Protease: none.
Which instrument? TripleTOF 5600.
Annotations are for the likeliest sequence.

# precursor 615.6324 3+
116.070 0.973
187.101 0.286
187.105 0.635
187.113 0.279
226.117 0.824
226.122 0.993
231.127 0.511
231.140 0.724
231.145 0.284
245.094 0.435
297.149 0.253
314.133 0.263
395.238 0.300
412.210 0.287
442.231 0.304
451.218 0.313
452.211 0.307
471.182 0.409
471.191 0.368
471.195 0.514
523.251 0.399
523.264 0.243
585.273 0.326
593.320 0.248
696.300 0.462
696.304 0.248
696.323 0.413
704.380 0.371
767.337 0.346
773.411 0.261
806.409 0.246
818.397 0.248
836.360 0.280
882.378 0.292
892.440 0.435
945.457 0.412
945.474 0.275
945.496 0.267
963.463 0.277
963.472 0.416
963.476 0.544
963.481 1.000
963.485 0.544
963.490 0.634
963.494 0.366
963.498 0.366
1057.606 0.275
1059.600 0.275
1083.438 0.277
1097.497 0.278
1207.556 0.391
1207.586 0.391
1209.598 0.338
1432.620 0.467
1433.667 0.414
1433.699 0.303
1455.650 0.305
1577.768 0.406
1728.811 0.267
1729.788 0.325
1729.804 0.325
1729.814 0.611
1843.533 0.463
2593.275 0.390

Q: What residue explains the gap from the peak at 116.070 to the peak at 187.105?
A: Subtraction gives 71.035, which matches the residue mass of alanine (A) (71.037).

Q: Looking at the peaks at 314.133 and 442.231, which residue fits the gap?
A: Gap of 128.098 observed, consistent with residue mass 128.095 for lysine (K).

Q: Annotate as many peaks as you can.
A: 116.070 is y1, 187.105 is y2, 1729.814 is b16, 963.476 is b9, 696.300 is internal PM[Oxidation]PEPQ, 892.440 is b8, 1433.667 is b13, 523.251 is y5-H2O, 1207.556 is b11, 704.380 is b6, 471.191 is internal PM[Oxidation]PE, 767.337 is y7-H2O, 451.218 is internal YVTS, 452.211 is internal PEPQ, 442.231 is b4, 882.378 is y8, 412.210 is y4, 945.474 is b9-H2O, 314.133 is b3, 818.397 is y8-CH4SO

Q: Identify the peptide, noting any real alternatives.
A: {"SPEKYVTSAPM[Oxidation]PEPQAP": "firm"}

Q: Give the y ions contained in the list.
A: y1, y2, y4 and y8.

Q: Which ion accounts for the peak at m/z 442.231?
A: At m/z 442.231 the ion is b4, which denotes the first 4 residues (SPEK), charge 1+.